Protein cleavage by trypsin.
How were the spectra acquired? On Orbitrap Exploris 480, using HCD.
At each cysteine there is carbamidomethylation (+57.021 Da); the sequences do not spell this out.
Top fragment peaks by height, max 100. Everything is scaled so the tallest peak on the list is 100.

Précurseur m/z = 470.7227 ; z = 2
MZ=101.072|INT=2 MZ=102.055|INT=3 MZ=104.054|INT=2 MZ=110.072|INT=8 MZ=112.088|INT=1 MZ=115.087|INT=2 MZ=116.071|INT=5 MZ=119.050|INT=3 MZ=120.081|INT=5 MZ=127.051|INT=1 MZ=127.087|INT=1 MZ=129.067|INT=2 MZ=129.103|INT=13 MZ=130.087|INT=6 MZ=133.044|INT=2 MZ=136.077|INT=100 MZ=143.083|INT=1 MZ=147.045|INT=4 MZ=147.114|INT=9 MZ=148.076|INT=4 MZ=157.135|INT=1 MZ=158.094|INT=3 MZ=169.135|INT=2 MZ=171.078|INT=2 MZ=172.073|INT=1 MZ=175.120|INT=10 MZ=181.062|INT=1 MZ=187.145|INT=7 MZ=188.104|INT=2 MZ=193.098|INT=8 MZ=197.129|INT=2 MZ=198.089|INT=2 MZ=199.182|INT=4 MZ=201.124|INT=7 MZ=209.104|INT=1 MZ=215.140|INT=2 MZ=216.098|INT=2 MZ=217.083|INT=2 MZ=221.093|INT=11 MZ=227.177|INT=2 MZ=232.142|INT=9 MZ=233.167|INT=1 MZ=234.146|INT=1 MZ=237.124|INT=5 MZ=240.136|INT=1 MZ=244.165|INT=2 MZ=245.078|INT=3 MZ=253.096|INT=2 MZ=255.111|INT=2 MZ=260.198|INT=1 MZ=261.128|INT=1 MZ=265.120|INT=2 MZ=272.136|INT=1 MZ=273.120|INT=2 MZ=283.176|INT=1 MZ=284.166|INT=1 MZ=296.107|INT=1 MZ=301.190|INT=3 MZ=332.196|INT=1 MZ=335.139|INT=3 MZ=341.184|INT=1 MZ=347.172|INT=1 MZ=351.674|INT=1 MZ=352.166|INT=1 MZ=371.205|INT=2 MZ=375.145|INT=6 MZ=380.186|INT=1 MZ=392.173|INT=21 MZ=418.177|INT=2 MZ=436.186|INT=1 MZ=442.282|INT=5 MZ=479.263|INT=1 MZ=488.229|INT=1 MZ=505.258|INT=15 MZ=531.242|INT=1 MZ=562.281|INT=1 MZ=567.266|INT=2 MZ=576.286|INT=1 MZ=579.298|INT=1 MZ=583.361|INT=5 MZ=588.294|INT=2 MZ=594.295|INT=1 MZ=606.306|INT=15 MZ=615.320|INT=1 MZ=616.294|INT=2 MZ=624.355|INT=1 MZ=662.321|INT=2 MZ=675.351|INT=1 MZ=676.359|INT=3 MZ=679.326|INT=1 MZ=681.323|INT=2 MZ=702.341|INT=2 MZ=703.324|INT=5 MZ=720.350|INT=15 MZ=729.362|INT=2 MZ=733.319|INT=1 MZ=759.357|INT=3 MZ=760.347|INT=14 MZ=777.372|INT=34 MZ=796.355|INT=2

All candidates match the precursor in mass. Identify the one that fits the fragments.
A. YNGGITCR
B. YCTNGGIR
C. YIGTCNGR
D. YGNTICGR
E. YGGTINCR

Best fit: D
Ion types: b and y; matched: 4 for A, 2 for B, 3 for C, 10 for D and 5 for E.

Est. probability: 99%
Fragment matches: immonium Y (136.077), y7 (777.372), y3 (392.173), y5 (606.306), y4 (505.258), y6 (720.350), y7-NH3 (760.347), b2 (221.093), y1 (175.120), y2 (232.142), a2 (193.098), int(TI-CO) (187.145), y3-NH3 (375.145), y6-NH3 (703.324), b3 (335.139), y7-H2O (759.357), y1-NH3 (158.094), int(GNT-H2O) (255.111), int(NT) (216.098), int(TI) (215.140), b4-H2O (418.177), y6-H2O (702.341), immonium C(cam) (133.044), int(GNT) (273.120), int(NT-CO) (188.104), int(NT-H2O) (198.089), int(TI-H2O) (197.129), y5-H2O (588.294), immonium R-NH3 (112.088), y6-NH3++ (352.166), int(GN) (172.073), y6-H2O++ (351.674), b4 (436.186), y7-H2O++ (380.186), y4-NH3 (488.229)